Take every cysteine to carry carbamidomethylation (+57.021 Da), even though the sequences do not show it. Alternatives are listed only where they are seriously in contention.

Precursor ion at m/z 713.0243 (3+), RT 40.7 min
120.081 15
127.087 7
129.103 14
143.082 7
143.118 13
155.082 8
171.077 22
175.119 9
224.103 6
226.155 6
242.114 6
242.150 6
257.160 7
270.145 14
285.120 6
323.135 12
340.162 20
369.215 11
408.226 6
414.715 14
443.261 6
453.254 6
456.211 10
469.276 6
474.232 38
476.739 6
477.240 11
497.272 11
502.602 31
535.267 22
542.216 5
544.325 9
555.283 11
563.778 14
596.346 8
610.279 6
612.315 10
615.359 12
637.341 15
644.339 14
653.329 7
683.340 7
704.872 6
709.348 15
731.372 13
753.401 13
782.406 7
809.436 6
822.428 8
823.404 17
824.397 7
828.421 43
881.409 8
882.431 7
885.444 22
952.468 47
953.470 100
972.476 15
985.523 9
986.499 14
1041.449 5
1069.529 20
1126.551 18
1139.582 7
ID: GEP[+15.9949]GVVGAVGTAGPSGPSGLP[+15.9949]GER, more likely than not, 65%
Measured neutral mass: 2136.051 Da
Peak identities: [(175.119, "y1"), (224.103, "internal GPS-18"), (242.114, "internal GPS"), (270.145, "internal P[+15.9949]GV"), (369.215, "internal P[+15.9949]GVV"), (414.715, "y8^2"), (456.211, "b5"), (474.232, "y4"), (497.272, "internal P[+15.9949]GVVGA"), (535.267, "y11^2"), (555.283, "b6"), (563.778, "y12^2"), (644.339, "y6"), (683.340, "b8"), (731.372, "y7"), (782.406, "b9"), (828.421, "y8"), (885.444, "y9"), (972.476, "y10"), (1069.529, "y11"), (1126.551, "y12")]

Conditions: The analysed material came from Homo sapiens. Conditions of this sample: material: sural nerve. Digestion: trypsin. The peptide ions were fragmented by HCD; the mass spectrometer was Q Exactive HF.